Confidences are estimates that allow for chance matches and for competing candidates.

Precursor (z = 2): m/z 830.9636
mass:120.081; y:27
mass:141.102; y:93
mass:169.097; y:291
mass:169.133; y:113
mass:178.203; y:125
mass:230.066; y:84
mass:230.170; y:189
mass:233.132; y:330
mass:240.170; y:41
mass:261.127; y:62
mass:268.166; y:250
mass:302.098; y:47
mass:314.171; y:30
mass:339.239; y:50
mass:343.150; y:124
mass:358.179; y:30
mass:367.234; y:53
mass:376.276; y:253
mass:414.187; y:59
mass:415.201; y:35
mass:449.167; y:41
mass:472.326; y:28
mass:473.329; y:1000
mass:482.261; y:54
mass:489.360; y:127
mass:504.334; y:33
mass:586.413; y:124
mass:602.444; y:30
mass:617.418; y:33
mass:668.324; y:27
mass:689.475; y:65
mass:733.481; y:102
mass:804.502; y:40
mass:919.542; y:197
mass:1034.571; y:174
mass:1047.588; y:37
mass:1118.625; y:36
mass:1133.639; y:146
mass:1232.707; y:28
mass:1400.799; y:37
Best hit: M[Oxidation]IPAVVDGEFLPK[TMT6plex] (99%)
Calculated mass: 1659.9109 Da | Share of listed intensity explained: 77% | Bonds covered: 10 of 12 | Observed mass: 1659.913 Da | Residues the ladder does not order: M1-I2, G8-E9
Interpreted peaks:
mass:120.081; y:27; ion:F immonium
mass:141.102; y:93; ion:internal-PA-CO
mass:169.097; y:291; ion:internal-PA
mass:169.133; y:113; ion:n/a
mass:178.203; y:125; ion:n/a
mass:230.066; y:84; ion:n/a
mass:230.170; y:189; ion:whole tag
mass:233.132; y:330; ion:a2
mass:240.170; y:41; ion:n/a
mass:261.127; y:62; ion:b2
mass:268.166; y:250; ion:internal-PAV
mass:302.098; y:47; ion:internal-DGE
mass:314.171; y:30; ion:internal-VVD
mass:339.239; y:50; ion:n/a
mass:343.150; y:124; ion:n/a
mass:358.179; y:30; ion:b3
mass:367.234; y:53; ion:internal-PAVV
mass:376.276; y:253; ion:y1
mass:414.187; y:59; ion:n/a
mass:415.201; y:35; ion:n/a
mass:449.167; y:41; ion:internal-DGEF
mass:472.326; y:28; ion:n/a
mass:473.329; y:1000; ion:y2
mass:482.261; y:54; ion:internal-PAVVD
mass:489.360; y:127; ion:n/a
mass:504.334; y:33; ion:n/a
mass:586.413; y:124; ion:y3
mass:602.444; y:30; ion:n/a
mass:617.418; y:33; ion:n/a
mass:668.324; y:27; ion:n/a
mass:689.475; y:65; ion:n/a
mass:733.481; y:102; ion:y4
mass:804.502; y:40; ion:n/a
mass:919.542; y:197; ion:y6
mass:1034.571; y:174; ion:y7
mass:1047.588; y:37; ion:n/a
mass:1118.625; y:36; ion:n/a
mass:1133.639; y:146; ion:y8
mass:1232.707; y:28; ion:y9
mass:1400.799; y:37; ion:y11

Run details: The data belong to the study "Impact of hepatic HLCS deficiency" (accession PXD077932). Source species: Mus musculus. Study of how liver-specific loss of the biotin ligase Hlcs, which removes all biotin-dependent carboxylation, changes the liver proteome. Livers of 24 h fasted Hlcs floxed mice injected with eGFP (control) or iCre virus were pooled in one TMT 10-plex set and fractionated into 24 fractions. Experimental condition: run type: fraction series; material: liver; genotype: Hlcs floxed; time: 24 h fasted; tmt mix: eGFP-injected control and iCre-injected Hlcs liver knockout; fraction: 16. Digestion enzyme: trypsin. Note that the data were acquired on Orbitrap Fusion Lumos with HCD fragmentation.